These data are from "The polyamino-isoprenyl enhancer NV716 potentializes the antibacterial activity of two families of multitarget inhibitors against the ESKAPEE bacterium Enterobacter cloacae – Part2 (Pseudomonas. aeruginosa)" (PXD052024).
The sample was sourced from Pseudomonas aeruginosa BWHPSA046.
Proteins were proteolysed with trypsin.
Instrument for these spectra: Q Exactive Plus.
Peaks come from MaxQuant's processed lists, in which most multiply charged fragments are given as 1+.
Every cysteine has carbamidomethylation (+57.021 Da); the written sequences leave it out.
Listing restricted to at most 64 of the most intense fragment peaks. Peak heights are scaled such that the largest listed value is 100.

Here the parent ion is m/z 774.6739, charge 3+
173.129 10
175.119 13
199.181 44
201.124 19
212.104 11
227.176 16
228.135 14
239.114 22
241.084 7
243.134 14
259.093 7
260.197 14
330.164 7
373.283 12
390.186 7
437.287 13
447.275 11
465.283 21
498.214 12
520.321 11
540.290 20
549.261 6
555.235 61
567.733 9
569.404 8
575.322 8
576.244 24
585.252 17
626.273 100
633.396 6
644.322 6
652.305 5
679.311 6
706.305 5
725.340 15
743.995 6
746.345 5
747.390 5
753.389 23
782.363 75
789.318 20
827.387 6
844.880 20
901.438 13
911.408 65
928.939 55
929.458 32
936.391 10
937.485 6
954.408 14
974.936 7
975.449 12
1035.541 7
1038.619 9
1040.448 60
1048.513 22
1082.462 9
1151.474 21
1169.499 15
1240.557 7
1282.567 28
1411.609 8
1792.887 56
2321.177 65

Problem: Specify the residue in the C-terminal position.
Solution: R (arginine).

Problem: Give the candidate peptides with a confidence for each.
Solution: EAGYRDDFQSLEEGVAGYCR 99%

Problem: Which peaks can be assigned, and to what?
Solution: y(1) 175.119, y(3) 498.214, y(4) 555.235, y(5) 626.273, y(6) 725.340, y(7) 782.363, y(8) 911.408, y(9) 1040.448, y(11) 1240.557, b(8) 954.408, b(9) 1082.462, b(10) 1169.499, b(10) 2+ 585.252, b(11) 1282.567, b(12) 1411.609, b(12) 2+ 706.305, b(7)-H2O 789.318, b(8)-H2O 936.391, b(10)-H2O 1151.474, b(10)-H2O 2+ 576.244, int(SL-CO) 173.129, int(SL) 201.124, int(GVA) 228.135, int(EE-H2O) 241.084, int(LE) 243.134, int(EE) 259.093, int(SLE) 330.164

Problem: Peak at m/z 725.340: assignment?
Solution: The peak at m/z 725.340 belongs to y(6), i.e. the last 6 residues (VAGYCR), charge 1+.

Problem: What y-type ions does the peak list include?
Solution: y1, y3, y4, y5, y6, y7, y8, y9 and y11.

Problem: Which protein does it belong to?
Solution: ADP-L-glycero-D-manno-heptose-6-epimerase (hldD, Q9HYQ8), residues 305 to 324.